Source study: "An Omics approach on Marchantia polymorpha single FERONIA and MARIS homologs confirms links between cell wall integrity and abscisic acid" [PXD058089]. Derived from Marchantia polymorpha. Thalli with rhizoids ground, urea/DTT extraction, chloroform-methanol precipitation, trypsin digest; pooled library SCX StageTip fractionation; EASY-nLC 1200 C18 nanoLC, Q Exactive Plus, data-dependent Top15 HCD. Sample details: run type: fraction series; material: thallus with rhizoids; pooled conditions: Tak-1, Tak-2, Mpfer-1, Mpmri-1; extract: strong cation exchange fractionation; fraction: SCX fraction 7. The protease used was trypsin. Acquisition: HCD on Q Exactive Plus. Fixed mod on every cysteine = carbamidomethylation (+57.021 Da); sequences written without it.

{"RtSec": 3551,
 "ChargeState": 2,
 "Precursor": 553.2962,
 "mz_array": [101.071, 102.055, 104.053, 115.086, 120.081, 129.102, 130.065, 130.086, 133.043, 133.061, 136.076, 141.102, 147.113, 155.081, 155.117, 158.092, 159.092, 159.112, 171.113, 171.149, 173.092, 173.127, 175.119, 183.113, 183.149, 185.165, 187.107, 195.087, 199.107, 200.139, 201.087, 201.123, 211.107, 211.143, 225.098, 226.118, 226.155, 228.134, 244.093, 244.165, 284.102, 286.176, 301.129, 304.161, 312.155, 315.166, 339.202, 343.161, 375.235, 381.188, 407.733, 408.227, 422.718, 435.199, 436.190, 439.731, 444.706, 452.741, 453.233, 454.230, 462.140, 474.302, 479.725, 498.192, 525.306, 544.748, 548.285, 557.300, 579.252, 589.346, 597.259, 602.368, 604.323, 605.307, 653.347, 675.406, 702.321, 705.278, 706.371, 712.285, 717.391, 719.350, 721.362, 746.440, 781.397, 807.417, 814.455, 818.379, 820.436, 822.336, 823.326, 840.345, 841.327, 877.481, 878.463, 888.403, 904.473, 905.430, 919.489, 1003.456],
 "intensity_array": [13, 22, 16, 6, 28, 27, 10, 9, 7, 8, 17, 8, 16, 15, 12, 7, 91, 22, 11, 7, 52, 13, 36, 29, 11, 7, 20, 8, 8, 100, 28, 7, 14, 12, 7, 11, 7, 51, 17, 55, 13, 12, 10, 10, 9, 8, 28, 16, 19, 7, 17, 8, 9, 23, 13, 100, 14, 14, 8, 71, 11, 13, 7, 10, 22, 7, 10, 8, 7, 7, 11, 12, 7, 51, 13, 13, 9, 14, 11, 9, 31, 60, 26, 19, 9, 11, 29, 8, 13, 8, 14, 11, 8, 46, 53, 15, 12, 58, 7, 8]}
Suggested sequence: LNPQM(+15.99)AFIR
Certainty: 98%
Mods: oxidation on M5 | Monoisotopic mass: 1104.5750 Da | Precursor error: +2.6 ppm | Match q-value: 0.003 | Neutral mass: 1104.578 Da
Annotated peaks:
101.071: immonium Q
104.053: immonium M
120.081: immonium F
158.092: y1-17
175.119: y1
200.139: a2
211.107: b2-17
228.134: b2
407.733: y7-64^2
439.731: y7^2
589.346: y5-64
653.347: y5
781.397: y6
814.455: y7-64
818.379: b7
878.463: y7
Probable second peptide in the scan: AEWNGIMER (2+), giving b2 201.087, y2 304.161, y3 435.199, y4 548.285, y5 605.307, y6 719.350, y7 905.430